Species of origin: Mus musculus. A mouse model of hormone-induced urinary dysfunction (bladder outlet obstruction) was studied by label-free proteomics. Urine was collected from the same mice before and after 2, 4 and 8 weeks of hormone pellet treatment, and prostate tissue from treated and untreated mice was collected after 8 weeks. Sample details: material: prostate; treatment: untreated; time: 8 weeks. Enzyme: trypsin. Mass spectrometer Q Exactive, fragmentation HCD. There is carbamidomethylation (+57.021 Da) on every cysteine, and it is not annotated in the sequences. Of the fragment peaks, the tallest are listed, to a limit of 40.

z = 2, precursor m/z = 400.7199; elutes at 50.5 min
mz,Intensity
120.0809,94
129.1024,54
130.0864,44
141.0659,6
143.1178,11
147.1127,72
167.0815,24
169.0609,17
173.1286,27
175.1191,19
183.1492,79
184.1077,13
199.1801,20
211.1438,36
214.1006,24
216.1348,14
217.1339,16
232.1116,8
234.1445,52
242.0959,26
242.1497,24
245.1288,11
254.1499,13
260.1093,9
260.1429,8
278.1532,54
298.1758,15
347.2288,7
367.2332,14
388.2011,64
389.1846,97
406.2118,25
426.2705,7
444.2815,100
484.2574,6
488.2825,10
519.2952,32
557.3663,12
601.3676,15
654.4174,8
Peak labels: 147.1127 is y1, 278.1532 is y2, 406.2118 is y3, 519.2952 is y4, 169.0609 is b2, 129.1024 is y1-H2O, 130.0864 is y1-NH3, 260.1429 is y2-H2O, 388.2011 is y3-H2O, 389.1846 is y3-NH3, 141.0659 is a2, 254.1499 is a3
Top hit: (pyro)-QGLIQMK
Confidence: confident, 99%
Elemental formula: C35H61N9O10S | Mass error: -1.2 ppm | Bond coverage: 5 of 6 | From protein: Protein-glutamine gamma-glutamyltransferase 4 (Tgm4, Q8BZH1) | Location: 360-366 | Neutral mass: 799.425 Da | Stretches of unproven order: Q1-G2
Probable co-eluting peptide: FPIPISK, 2+, precursor 401.25. Ions: 234.1445 is y2, 245.1288 is b2, 347.2288 is y3, 444.2815 is y4, 557.3663 is y5, 654.4174 is y6